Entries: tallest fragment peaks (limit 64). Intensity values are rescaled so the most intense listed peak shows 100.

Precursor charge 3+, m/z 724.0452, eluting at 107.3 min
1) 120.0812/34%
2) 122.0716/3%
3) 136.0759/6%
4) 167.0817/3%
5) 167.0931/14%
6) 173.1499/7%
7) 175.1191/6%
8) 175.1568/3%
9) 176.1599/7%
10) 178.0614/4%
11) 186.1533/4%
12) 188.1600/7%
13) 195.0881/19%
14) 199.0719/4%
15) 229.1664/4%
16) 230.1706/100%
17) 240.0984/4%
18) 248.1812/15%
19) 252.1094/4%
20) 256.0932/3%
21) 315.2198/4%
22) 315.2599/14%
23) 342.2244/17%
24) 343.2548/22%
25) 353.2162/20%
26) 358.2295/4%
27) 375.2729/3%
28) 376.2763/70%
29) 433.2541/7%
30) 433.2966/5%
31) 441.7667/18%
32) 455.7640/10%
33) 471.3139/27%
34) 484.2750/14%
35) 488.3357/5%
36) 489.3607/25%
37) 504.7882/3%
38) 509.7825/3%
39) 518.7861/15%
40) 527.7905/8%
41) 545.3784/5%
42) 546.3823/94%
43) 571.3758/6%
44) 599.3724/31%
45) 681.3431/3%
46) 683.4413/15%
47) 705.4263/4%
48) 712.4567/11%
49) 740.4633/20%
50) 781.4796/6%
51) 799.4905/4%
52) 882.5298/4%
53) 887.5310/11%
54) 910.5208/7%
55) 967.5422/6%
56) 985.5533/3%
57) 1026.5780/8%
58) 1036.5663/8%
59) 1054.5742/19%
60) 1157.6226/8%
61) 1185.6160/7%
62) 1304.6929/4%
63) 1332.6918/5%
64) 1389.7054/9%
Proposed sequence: (+229.16)-IQQLS(+79.97)EGSMFGHGLK(+229.16) (prob. 70%); (+229.16)-IQQLSEGS(+79.97)MFGHGLK(+229.16) (prob. 30%)
From protein: Transmembrane and coiled-coil domains protein 2 (Tmcc2, Q80W04) | Residues: 71-85
Assigned peaks under the best match: 230.1706 [tag ion], 546.3823 [y(3)], 376.2763 [y(1)], 120.0812 [imm(F)], 599.3724 [b(3)], 471.3139 [b(2)], 489.3607 [y(2)], 343.2548 [b(1)], 740.4633 [y(5)], 195.0881 [int. GH], 1054.5742 [b(8)-H3PO4], 342.2244 [y(4)++], 683.4413 [y(4)], 167.0931 [int. GH-CO], 315.2599 [a(1)], 712.4567 [b(4)], 887.5310 [y(6)], 1389.7054 [b(11)-H3PO4], 910.5208 [b(6)-H3PO4], 1185.6160 [b(9)-H3PO4], 781.4796 [b(5)-H3PO4], 571.3758 [a(3)], 967.5422 [b(7)-H3PO4], 1332.6918 [b(10)-H3PO4], 252.1094 [int. GHG]

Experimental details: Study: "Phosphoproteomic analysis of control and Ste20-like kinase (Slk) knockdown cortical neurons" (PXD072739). Sample: Mus musculus. Proteolytic enzyme: trypsin. The instrument was Q Exactive, and the fragmentation method was HCD.